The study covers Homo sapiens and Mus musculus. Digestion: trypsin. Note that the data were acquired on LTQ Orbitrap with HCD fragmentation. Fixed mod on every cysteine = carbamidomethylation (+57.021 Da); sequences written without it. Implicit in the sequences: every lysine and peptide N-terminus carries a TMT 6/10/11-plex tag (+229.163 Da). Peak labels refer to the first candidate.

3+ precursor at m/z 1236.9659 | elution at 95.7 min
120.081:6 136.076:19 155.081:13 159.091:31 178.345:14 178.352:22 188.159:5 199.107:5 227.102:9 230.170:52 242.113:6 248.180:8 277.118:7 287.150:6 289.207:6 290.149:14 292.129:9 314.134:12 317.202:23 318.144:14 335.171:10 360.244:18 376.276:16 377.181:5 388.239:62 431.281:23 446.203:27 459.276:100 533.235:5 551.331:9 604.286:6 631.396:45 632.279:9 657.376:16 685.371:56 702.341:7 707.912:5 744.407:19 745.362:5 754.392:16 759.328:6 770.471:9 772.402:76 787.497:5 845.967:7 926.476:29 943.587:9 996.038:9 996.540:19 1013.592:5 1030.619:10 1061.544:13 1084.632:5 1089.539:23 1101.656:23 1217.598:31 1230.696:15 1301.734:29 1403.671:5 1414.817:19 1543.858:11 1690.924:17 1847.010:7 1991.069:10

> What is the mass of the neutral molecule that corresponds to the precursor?
Subtract 1.00728 from the m/z and multiply the result by 3: 3707.876 Da.

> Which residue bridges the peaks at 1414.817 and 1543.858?
The interval measures 129.041 and matches glutamate (E), residue mass 129.043.

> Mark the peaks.
immonium F (120.081) | immonium Y (136.076) | int PG (155.081) | immonium W (159.091) | int PE-28 (199.107) | int PE (227.102) | whole tag (230.170) | int SPG (242.113) | int FE (277.118) | a1 (289.207) | int YQ (292.129) | int PES (314.134) | b1 (317.202) | int PGY (318.144) | a2 (360.244) | y1 (376.276) | b2 (388.239) | a3 (431.281) | int PGYQ (446.203) | b3 (459.276) | y9^2 (551.331) | y4 (631.396) | int PGYQW (632.279) | a5 (657.376) | b5 (685.371) | y12^2 (707.912) | a6 (744.407) | int PGYQWL (745.362) | b6-18 (754.392) | y5-17 (770.471) | b6 (772.402) | y5 (787.497) | y14^2 (845.967) | b8 (926.476) | y7 (943.587) | y18^2 (996.038) | y18^2+i (996.540) | y8-17 (1013.592) | y8 (1030.619) | a9 (1061.544) | y9-17 (1084.632) | b9 (1089.539) | y9 (1101.656) | b10 (1217.598) | y10 (1230.696) | y11 (1301.734) | b11 (1403.671) | y12 (1414.817) | y13 (1543.858) | y14 (1690.924) | y16 (1847.010) | y18 (1991.069)

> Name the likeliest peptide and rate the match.
SAAPESPGYQWLSDGSGVFEIAEASGVRPGTK
Confidence: 99%

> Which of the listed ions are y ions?
y1, y4, y5, y7, y8, y9, y10, y11, y12, y13, y14, y16 and y18.

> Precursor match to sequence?
Calculation gives m/z 1236.9685, hence an error of -2.1 ppm.

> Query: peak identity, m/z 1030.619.
The peak at m/z 1030.619 is the ion y8, which here means the last 8 residues (SGVRPGTK), charge 1+.